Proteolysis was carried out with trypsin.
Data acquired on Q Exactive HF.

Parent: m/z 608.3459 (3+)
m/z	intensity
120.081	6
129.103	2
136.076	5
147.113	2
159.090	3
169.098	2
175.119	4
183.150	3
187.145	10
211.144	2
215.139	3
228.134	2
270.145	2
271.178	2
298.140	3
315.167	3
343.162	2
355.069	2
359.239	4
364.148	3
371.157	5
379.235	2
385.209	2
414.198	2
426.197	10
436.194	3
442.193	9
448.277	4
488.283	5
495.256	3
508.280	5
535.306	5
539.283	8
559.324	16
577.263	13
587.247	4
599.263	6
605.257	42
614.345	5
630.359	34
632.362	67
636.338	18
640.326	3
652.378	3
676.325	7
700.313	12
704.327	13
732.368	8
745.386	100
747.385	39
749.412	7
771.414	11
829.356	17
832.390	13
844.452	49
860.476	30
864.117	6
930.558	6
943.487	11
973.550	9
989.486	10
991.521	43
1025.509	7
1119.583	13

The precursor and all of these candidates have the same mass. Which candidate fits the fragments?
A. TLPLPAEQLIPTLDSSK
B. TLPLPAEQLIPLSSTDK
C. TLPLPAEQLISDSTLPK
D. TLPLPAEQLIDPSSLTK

Candidate D, TLPLPAEQLIDPSSLTK.

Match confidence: 99%
Interpreted peaks: 129.103 is y1-H2O, 147.113 is y1, 187.145 is a2, 215.139 is b2, 298.140 is internal-PAE, 379.235 is internal-PLPA, 385.209 is internal-PSSL, 426.197 is internal-PAEQ, 448.277 is y4, 508.280 is internal-PLPAE, 535.306 is y5, 539.283 is internal-PAEQL, 614.345 is y6-H2O, 632.362 is y6, 636.338 is internal-PLPAEQ, 747.385 is y7, 860.476 is y8, 973.550 is y9